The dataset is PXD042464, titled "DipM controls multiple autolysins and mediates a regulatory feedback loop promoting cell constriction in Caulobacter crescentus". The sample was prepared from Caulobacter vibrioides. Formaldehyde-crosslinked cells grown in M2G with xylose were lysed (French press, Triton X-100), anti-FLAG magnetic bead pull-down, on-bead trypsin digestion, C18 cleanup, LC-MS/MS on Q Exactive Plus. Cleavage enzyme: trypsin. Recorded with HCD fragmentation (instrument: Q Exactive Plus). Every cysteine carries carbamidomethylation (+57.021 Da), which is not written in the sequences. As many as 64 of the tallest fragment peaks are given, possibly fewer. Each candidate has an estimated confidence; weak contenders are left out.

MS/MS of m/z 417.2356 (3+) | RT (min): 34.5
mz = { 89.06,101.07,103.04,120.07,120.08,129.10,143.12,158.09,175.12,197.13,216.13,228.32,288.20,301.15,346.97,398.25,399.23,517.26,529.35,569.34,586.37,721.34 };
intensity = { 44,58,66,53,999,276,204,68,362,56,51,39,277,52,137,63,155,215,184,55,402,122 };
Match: SKVSDFGLQLR - 0.98
Modified residues: none; Calculated monoisotopic mass: 1248.6826 Da; Precursor error: +1.9 ppm; Intensity explained: 73%; Cleavages seen: 6 of 10; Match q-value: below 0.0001; From protein: Small ribosomal subunit protein uS4 (rpsD, B8H053); Location: 43-53; Neutral mass: 1248.685 Da
Fragment ions: 175.12 y(1); 288.20 y(2); 529.35 y(4); 586.37 y(5); 216.13 b(2); 517.26 b(5); 158.09 y(1)-NH3; 398.25 y(3)-H2O; 399.23 y(3)-NH3; 569.34 y(5)-NH3; 101.07 imm. Q; 120.08 imm. F